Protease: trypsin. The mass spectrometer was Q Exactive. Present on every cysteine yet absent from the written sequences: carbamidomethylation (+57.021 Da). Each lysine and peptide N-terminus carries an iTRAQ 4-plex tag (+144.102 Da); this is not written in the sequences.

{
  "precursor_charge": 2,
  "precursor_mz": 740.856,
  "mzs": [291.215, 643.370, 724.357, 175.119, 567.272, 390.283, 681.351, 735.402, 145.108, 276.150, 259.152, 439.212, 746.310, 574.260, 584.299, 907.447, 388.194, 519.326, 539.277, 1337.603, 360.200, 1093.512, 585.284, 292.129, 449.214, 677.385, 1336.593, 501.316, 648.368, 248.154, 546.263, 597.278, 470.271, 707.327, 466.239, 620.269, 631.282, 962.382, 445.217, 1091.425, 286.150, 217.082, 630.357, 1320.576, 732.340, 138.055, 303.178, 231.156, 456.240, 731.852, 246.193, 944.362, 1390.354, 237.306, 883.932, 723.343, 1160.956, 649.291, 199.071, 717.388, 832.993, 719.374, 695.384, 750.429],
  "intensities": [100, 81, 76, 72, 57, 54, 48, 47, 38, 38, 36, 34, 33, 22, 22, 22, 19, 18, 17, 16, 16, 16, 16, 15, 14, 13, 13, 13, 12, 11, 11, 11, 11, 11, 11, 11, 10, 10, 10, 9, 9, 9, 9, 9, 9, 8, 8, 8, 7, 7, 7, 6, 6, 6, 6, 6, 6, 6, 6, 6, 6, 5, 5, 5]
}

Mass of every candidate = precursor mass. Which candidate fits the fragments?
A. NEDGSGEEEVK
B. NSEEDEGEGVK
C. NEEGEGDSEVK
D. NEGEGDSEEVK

D
b and y ions with a match: 9 for A, 4 for B, 10 for C and 15 for D.

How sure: 99%
Ion assignments: 291.22 (y1), 390.28 (y2), 735.40 (y5), 145.11 (cleaved tag), 259.15 (b1), 746.31 (b6), 574.26 (b4), 907.45 (y7), 388.19 (b2), 519.33 (y3), 360.20 (a2), 1093.51 (y9), 501.32 (y3-H2O), 648.37 (y4), 546.26 (a4), 631.28 (b5), 962.38 (b8), 445.22 (b3), 1091.43 (b9), 630.36 (y4-H2O), 732.34 (precursor-NH3(2+)), 231.16 (a1), 731.85 (precursor-H2O(2+)), 717.39 (y5-H2O)